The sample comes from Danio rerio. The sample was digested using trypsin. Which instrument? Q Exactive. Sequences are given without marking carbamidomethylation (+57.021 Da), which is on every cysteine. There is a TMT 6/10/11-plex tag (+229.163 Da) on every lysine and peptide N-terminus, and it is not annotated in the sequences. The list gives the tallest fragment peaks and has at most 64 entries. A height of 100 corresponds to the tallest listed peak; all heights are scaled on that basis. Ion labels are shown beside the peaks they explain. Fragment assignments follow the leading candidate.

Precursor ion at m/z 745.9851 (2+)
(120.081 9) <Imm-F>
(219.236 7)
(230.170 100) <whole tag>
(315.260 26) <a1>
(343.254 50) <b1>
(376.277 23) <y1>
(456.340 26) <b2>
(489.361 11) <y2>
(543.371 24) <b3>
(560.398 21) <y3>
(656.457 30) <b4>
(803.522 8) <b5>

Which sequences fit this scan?
* IISLFQALK | 99%

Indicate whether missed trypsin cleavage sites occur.
None were missed.

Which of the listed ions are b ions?
b1, b2, b3, b4 and b5.

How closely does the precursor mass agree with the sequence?
Calculated m/z: 745.9892; error: -5.5 ppm.

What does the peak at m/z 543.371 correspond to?
Assignment for m/z 543.371: b3, i.e. the first 3 residues (IIS), charge 1+.